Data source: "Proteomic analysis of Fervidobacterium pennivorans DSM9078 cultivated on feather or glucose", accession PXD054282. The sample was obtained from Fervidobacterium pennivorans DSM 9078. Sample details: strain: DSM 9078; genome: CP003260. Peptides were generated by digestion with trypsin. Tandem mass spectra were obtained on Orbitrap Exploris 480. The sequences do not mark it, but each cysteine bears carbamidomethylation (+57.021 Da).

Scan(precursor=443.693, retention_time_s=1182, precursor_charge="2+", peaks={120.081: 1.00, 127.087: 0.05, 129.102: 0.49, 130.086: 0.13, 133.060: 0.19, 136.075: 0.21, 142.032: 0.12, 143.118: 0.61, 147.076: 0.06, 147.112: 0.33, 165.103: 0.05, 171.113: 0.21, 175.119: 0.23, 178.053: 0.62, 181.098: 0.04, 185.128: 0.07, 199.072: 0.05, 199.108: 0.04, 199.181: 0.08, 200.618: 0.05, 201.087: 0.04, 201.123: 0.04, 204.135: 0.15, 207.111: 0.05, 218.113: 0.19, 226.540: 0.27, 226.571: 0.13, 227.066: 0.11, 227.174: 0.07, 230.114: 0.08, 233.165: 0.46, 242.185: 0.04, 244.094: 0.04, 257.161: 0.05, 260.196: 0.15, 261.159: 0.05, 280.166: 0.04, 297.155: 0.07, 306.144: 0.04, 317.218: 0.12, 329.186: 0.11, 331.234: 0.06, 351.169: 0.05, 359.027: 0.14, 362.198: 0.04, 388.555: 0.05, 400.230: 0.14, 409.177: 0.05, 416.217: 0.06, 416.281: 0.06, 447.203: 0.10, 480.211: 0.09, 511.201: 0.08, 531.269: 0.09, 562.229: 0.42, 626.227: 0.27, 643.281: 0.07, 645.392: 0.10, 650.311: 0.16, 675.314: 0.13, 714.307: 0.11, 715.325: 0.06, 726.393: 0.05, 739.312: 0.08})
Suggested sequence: FIDCGM[+15.9949]K - confident
PTMs: oxidation on M6 | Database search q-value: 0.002 | Order taken from the database: G5-M6
Peak identities:
147.11 → y1
351.17 → y3
511.20 → y4
626.23 → y5
739.31 → y6
261.16 → b2
129.10 → y1-H2O
130.09 → y1-NH3
447.20 → y4-CH4SO
562.23 → y5-CH4SO
675.31 → y6-CH4SO
233.17 → a2
120.08 → Imm-F